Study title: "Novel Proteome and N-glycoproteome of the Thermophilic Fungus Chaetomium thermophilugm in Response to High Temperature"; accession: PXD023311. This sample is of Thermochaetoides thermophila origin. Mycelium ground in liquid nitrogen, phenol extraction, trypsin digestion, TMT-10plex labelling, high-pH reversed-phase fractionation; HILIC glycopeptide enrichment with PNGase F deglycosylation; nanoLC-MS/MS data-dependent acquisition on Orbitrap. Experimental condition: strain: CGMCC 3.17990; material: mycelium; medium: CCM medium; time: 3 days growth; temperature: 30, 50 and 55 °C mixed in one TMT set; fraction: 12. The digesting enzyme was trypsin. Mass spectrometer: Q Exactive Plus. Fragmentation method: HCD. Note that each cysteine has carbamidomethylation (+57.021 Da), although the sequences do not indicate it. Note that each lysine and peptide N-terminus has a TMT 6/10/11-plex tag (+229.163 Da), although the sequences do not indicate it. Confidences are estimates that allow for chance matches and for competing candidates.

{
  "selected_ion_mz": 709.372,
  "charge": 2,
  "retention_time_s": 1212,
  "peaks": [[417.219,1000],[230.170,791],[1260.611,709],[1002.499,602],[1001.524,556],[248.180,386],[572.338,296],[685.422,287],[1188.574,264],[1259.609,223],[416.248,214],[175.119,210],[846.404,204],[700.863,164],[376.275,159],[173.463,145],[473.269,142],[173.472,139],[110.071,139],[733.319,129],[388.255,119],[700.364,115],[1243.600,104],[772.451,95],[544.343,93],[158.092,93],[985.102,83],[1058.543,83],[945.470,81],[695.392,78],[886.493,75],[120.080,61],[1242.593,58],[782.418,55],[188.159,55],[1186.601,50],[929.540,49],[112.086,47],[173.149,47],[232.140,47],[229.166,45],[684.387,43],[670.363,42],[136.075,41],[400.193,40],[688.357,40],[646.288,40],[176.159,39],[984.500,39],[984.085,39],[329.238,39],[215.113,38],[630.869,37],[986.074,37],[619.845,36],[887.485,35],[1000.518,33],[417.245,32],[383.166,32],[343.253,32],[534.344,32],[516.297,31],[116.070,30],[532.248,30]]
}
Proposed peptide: WGVISNDGQGR
Match probability: 0.99
Chemical formula: C58[13C]4H97N18[15N]O19
Matched intensity: 62%
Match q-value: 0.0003
Source protein: NADPH:adrenodoxin oxidoreductase, mitochondrial (CTHT_0034180, G0S649)
Location: 349-359
Species: Chaetomium thermophilum
Precursor neutral mass: 1416.729 Da
Order not shown by the fragments: none
Annotated peaks: 112.086 is R-NH3 immonium | 158.092 is y1-NH3 | 175.119 is y1 | 215.113 is y2-NH3 | 230.170 is cleaved tag | 232.140 is y2 | 388.255 is a1 | 400.193 is y4-NH3 | 416.248 is b1 | 417.219 is y4 | 473.269 is b2 | 532.248 is y5 | 544.343 is a3 | 572.338 is b3 | 646.288 is y6 | 685.422 is b4 | 700.364 is precursor-H2O++ | 700.863 is precursor-NH3++ | 733.319 is y7 | 772.451 is b5 | 846.404 is y8 | 886.493 is b6 | 945.470 is y9 | 984.500 is b7-NH3 | 1001.524 is b7 | 1002.499 is y10 | 1058.543 is b8 | 1186.601 is b9